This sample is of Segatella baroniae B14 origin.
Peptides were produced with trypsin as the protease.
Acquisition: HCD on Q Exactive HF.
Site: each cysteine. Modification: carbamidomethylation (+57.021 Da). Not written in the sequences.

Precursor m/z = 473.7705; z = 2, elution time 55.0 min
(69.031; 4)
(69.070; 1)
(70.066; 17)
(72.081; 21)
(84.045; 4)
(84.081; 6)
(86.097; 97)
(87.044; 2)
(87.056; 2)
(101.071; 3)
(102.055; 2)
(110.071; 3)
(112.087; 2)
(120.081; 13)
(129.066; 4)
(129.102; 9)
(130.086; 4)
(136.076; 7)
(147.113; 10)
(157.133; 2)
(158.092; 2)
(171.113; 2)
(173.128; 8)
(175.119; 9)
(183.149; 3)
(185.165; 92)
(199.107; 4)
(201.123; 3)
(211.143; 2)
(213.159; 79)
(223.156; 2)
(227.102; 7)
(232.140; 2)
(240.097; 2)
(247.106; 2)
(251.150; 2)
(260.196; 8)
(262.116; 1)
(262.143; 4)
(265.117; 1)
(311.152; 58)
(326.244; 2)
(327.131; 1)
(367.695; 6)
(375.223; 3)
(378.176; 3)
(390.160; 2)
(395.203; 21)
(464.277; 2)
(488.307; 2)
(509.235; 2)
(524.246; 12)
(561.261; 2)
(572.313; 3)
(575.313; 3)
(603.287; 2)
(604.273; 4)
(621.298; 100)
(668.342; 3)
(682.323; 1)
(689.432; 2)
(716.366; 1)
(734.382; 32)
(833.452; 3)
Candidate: LVLPEYGR
Confidence: high
Other possibilities: none close
PTMs: none; Formula: C44H71N11O12; Theoretical neutral mass: 945.5284 Da; Precursor error: -2.0 ppm; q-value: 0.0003; Organism: Segatella baroniae; Neutral mass: 945.526 Da
Peaks accounted for: y1 175.12, y2 232.14, y3 395.20, y4 524.25, y5 621.30, y5(2+) 311.15, y6 734.38, y6(2+) 367.70, y7 833.45, b2 213.16, b3 326.24, y1-NH3 158.09, y3-NH3 378.18, y5-H2O 603.29, y5-NH3 604.27, y6-H2O 716.37, a2 185.17, internal-LP-CO 183.15, internal-PE-CO 199.11, internal-LP 211.14, internal-PE 227.10, immonium P 70.07, immonium V 72.08, immonium E-H2O 84.05, immonium L/I 86.10, immonium E 102.06, immonium R-NH3 112.09, immonium Y 136.08